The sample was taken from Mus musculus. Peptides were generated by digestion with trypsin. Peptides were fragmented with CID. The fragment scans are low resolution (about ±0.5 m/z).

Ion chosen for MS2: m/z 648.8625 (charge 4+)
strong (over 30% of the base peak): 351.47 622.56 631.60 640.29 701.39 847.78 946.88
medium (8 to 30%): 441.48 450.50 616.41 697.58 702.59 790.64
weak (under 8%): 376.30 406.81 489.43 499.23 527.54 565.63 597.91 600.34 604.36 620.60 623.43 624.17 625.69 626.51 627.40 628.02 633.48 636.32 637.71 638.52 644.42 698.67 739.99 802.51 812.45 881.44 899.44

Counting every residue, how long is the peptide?
It has 16 residues.

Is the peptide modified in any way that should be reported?
Affirmative: a TMT 6/10/11-plex tag on the N-terminus, a TMT 6/10/11-plex tag on K1 and a TMT 6/10/11-plex tag on K16.

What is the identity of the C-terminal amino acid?
Lysine (K).

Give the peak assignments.
376.30 = y1 +K(tmt) | 489.43 = y2 +I | 604.36 = y3 +D | 701.39 = y4 +P | 351.47 = y4++ | 697.58 = b8++ | 790.64 = b9++ +W | 847.78 = b10++ +N | 946.88 = b12++ +PT | 441.48 = y6-H2O++ | 450.50 = y6++ or b4-H2O++ | 644.42 = precursor-H2O++++ | 702.59 = y4 isotope

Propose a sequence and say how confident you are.
(tmt)-K(tmt)TDNSEIFWNPTPDIK(tmt) [very high, 99%]

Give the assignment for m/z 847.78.
At m/z 847.78: b10++, corresponding to the first 10 residues (KTDNSEIFWN), charge 2+.

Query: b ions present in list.
b8, b9, b10 and b12.